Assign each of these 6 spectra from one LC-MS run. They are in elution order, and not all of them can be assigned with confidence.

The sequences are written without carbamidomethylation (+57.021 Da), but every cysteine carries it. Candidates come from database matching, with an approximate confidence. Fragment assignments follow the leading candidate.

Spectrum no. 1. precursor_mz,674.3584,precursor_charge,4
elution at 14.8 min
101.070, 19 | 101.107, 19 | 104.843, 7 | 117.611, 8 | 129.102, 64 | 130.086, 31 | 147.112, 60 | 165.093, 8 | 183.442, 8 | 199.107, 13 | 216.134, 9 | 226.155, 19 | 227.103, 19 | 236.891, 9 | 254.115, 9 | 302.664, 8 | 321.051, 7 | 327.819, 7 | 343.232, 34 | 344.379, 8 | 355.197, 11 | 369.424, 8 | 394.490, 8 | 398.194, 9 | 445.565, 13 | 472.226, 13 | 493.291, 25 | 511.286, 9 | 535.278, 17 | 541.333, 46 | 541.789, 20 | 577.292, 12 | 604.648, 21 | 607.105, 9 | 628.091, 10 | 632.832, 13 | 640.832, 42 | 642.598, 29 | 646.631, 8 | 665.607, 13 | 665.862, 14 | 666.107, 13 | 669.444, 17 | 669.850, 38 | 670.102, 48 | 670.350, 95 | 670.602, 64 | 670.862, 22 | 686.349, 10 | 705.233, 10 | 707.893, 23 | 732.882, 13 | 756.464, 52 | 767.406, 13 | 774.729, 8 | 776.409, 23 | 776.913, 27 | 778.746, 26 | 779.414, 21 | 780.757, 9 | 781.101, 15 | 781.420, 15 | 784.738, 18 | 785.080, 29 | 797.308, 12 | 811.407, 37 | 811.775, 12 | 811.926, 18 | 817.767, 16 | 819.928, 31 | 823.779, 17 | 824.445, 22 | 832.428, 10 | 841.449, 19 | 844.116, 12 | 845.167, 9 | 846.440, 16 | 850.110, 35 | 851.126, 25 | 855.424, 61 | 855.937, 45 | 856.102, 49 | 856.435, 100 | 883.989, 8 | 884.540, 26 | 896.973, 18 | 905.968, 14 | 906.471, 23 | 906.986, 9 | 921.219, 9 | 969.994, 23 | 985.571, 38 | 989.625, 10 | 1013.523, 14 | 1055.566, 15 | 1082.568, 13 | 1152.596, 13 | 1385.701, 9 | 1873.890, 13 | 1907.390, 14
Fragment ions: y1 +K = 147.112; y3 +PV = 343.232; y5 +PT = 541.333; y7 +SK = 756.464; y9 +TQ = 985.571; y9 2+ = 493.291; y14 2+ = 707.893; y18 2+ = 906.471; y18 3+ = 604.648; y21 2+ +AAR = 1055.566; y23 3+ +TE = 780.757; y25 3+ +PE = 856.102; b2 +KP = 226.155; b3 +E = 355.197; b10 = 1082.568; b10 2+ = 541.789; b12 2+ +PT = 640.832; b14 2+ +PS = 732.882; b17 2+ +SSA = 855.424; b18 2+ +T = 905.968; b19 2+ +Q = 969.994; b23 3+ = 784.738; b25 3+ +PV = 850.110; y1-H2O = 129.102; y1-NH3 = 130.086; b16-NH3 2+ = 811.407; a1 = 101.107; precursor-H2O 4+ = 669.850; precursor-NH3 4+ = 670.102; imm Q = 101.070; precursor-NH3 4+ 13C = 670.350; precursor-NH3 4+ 13C2 = 670.602; y25 3+ 13C = 856.435
What it could be:
* KPETEAARAQPTPSSSATQSKPTPVK	very high
PTMs: none
Protein: WD repeat-containing protein 5 (WDR5, P61964)
Taxon: Homo sapiens

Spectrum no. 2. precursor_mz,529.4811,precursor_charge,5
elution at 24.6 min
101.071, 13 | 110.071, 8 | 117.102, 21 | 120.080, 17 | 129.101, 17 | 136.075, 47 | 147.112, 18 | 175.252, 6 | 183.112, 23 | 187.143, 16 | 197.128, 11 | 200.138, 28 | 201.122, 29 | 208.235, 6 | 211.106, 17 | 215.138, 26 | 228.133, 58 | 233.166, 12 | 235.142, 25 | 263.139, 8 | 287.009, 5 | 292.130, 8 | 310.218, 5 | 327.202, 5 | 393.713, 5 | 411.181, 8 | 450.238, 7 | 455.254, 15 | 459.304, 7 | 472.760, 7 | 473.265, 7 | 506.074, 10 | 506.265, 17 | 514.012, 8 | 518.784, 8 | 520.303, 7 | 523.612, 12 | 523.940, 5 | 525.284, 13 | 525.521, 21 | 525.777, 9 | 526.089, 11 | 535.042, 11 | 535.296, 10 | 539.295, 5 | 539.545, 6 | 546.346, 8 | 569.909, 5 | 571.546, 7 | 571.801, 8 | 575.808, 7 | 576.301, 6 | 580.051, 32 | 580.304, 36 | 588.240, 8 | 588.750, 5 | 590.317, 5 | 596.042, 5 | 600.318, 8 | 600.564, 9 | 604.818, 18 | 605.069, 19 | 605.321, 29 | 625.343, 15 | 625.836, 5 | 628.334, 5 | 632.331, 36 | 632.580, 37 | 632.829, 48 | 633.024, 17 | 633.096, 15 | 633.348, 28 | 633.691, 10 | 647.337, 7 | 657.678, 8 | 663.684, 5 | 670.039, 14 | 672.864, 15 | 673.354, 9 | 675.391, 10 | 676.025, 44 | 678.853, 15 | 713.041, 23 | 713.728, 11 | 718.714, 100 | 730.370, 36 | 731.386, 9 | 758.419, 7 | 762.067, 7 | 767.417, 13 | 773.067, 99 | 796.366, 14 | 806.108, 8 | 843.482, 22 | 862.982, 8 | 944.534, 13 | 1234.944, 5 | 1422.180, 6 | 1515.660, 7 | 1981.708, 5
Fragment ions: y1 +K = 147.112; y4 +VRG = 459.304; y5 +S = 546.346; y6 +E = 675.391; y14 2+ = 843.482; y16 3+ +PN = 633.024; y17 3+ +E = 676.025; y18 3+ +Q = 718.714; y19 3+ +Y = 773.067; y20 3+ +V = 806.108; b2 +VQ = 228.133; b3 +V = 327.202; b19 3+ = 762.067; y1-H2O = 129.101; y7-NH3 2+ = 393.713; b2-NH3 = 211.106; b5-H2O = 600.318; a2 = 200.138; precursor-NH3 5+ = 526.089; imm Q = 101.071; imm Y = 136.075
What it could be:
* VQVYQEPNRETRVQIQESVRGK	very high
PTMs: none
Protein: Phosphoribosyl pyrophosphate synthase-associated protein 2 (PRPSAP2, O60256)
Taxon: Homo sapiens

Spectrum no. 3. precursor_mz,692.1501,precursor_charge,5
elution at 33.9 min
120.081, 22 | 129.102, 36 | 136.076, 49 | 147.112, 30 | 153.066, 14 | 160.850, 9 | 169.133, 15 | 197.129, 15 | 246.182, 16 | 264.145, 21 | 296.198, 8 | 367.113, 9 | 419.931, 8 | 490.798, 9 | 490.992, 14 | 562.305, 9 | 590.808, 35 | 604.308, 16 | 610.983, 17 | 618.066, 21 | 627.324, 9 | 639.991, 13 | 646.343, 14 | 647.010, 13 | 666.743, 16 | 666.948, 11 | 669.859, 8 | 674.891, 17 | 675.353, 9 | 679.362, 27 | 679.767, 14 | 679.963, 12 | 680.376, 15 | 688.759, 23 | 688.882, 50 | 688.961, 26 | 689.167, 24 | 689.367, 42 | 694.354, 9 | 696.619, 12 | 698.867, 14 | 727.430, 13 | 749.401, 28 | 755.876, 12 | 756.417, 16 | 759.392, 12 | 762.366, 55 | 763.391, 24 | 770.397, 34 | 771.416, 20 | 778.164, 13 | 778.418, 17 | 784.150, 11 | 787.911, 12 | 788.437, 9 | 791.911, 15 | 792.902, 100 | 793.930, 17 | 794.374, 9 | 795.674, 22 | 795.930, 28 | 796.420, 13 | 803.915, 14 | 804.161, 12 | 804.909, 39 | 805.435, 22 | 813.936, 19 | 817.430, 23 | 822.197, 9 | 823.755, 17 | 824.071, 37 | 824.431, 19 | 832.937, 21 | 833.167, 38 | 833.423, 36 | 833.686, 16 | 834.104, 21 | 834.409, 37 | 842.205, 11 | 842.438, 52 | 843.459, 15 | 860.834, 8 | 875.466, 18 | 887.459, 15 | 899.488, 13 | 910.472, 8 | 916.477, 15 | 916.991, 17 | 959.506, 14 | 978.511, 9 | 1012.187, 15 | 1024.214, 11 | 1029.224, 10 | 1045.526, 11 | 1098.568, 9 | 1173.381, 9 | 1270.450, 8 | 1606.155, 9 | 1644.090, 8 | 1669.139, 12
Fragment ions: y1 +K = 147.112; y2 +V = 246.182; y8 = 762.366; y13 2+ = 698.867; y14 2+ +T = 749.401; y15 2+ +S = 792.902; y16 2+ +V = 842.438; y17 3+ +M[Oxidation] = 610.983; y18 3+ +S = 639.991; b10 2+ = 562.305; b11 2+ +G = 590.808; b13 2+ +PV = 688.882; b14 2+ +Y = 770.397; y1-H2O = 129.102; y16-H2O 2+ = 833.423; b15-H2O 2+ = 804.909; int(PVV) = 296.198; imm F = 120.081; imm Y = 136.076
What it could be:
* KPVVTFQAHDGPVYSM[Oxidation]VSTDRHLLSAGDGEVK	high
PTMs: oxidation on M16
Protein: THO complex subunit 6 (THOC6, Q86W42)
Taxon: Homo sapiens

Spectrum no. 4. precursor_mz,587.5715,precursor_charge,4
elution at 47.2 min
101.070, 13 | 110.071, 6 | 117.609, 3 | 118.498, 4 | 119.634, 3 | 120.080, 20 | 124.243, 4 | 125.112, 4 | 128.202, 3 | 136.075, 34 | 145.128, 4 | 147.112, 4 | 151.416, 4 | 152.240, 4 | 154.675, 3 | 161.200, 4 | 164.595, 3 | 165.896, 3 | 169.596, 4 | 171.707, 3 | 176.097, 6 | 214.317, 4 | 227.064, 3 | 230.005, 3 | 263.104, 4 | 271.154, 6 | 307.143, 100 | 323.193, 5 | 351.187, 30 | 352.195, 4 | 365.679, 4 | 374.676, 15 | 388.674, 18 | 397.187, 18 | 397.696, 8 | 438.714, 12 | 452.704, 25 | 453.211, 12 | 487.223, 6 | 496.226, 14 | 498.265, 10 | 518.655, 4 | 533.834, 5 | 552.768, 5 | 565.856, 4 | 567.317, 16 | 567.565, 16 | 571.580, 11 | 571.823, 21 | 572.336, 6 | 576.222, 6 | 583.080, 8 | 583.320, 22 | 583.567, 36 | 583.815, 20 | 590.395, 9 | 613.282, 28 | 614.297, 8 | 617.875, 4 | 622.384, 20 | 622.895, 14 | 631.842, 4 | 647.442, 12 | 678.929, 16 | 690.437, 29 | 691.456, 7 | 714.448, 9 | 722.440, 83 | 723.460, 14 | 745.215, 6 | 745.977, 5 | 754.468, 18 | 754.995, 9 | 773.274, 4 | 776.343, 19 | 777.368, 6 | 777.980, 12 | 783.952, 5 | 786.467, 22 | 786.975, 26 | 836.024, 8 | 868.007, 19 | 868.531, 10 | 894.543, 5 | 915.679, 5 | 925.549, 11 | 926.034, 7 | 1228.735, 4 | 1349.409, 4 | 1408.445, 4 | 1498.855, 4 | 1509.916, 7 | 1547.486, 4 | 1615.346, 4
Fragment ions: y1 +K = 147.112; y10 2+ = 622.384; y11 2+ +L = 678.929; y12 2+ +S = 722.440; y13 2+ +Q = 786.467; y14 2+ +Y = 868.007; b3 +RGH = 351.187; b3 2+ = 176.097; b4 +F = 498.265; b5 +D = 613.282; b5 2+ = 307.143; b6 +Y = 776.343; b6 2+ = 388.674; b7 2+ +Q = 452.704; b8 2+ +S = 496.226; b9 2+ +L = 552.768; y13-CH4SO 2+ = 754.468; b8-H2O 2+ = 487.223; a3 = 323.193; precursor-H2O 4+ = 583.080; precursor-NH3 4+ = 583.320; imm Q = 101.070; imm H = 110.071; imm F = 120.080; imm Y = 136.075; precursor-NH3 4+ 13C = 583.567; precursor-NH3 4+ 13C2 = 583.815; y13 2+ 13C = 786.975
What it could be:
* RGHFDYQSLLM[Oxidation]RLGLIRQK	high
PTMs: oxidation on M11
Protein: Ubiquitin-conjugating enzyme E2 Z (UBE2Z, Q9H832)
Taxon: Homo sapiens

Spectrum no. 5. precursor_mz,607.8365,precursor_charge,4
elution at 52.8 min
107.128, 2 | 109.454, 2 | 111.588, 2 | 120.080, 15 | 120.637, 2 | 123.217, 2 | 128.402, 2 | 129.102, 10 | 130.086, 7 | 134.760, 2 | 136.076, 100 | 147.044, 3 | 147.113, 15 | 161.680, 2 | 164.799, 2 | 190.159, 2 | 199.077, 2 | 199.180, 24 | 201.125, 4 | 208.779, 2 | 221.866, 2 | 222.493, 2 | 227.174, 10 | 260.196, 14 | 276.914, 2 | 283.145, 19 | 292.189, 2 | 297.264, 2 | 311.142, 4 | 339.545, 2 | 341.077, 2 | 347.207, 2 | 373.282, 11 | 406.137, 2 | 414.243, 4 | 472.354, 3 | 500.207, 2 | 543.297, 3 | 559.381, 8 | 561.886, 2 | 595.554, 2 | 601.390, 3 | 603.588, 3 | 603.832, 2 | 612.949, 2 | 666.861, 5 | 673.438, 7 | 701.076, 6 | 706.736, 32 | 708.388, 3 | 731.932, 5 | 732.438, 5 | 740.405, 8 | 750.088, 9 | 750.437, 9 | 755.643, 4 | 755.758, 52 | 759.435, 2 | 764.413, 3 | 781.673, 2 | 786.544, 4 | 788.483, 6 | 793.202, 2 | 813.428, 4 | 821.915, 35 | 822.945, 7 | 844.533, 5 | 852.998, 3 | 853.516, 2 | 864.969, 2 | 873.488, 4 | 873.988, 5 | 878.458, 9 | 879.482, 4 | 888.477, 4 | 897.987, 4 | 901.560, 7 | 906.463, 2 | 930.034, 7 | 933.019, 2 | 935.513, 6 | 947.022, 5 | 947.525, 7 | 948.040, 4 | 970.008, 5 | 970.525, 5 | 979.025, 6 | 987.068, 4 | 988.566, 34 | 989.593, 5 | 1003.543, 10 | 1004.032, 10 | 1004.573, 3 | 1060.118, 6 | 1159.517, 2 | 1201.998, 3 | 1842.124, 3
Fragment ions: y1 +K = 147.113; y2 +L = 260.196; y3 +L = 373.282; y4 +V = 472.354; y5 +S = 559.381; y18 3+ = 706.736; y19 3+ +F = 755.758; b2 +YF = 311.142; b12 2+ = 764.413; b13 2+ +D = 821.915; b14 2+ +L = 878.458; y1-H2O = 129.102; y1-NH3 = 130.086; a2 = 283.145; precursor-NH3 4+ = 603.588; int(LL-CO) = 199.180; int(SL) = 201.125; int(LL) = 227.174; int(GRSL) = 414.243; imm F = 120.080; imm Y = 136.076
What it could be:
* YFGRSLELYRELDLNSVLLK	very high
PTMs: none
Protein: Ribonuclease T2 (RNASET2, O00584)
Taxon: Homo sapiens

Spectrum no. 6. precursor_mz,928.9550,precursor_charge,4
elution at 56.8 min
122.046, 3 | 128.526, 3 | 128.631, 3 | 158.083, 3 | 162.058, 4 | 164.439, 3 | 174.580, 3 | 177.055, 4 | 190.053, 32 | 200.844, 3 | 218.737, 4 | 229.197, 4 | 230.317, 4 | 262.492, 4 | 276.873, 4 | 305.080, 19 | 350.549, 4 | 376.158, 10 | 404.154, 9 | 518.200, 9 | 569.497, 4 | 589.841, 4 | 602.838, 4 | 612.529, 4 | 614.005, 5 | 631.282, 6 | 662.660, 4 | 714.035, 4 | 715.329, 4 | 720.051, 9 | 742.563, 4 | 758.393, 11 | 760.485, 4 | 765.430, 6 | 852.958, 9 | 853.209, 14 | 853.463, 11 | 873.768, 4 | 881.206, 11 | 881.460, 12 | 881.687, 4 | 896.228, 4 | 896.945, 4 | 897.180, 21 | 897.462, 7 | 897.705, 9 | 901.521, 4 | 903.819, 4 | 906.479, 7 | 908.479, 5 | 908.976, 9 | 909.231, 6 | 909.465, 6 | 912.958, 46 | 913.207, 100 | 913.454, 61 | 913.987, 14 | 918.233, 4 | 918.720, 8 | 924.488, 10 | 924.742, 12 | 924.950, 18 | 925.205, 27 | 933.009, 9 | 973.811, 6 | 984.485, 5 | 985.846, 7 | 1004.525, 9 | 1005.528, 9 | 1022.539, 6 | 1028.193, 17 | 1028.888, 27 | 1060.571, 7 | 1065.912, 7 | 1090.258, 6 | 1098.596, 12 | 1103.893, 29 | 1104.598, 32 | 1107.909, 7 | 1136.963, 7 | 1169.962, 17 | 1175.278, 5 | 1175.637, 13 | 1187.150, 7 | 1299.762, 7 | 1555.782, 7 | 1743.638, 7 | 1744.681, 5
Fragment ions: y6 = 765.430; y10 2+ = 602.838; y18 3+ = 720.051; y19 3+ +D = 758.393; y25 3+ = 1004.525; y26 3+ +A = 1028.193; y28 3+ +NI = 1103.893; y30 3+ +DV = 1175.278; b1 +[Acetyl]-M[Oxidation] = 190.053; b2 +D = 305.080; b3 +V = 404.154; b4 +N = 518.200; b5 +I = 631.282; a1 = 162.058; a3 = 376.158
What it could be:
* [Acetyl]-M[Oxidation]DVNIAPLRAWDDFFPGSDRFARPDFRDISK	low

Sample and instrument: This one is from Homo sapiens. The protease here was trypsin. Ions fragmented via HCD.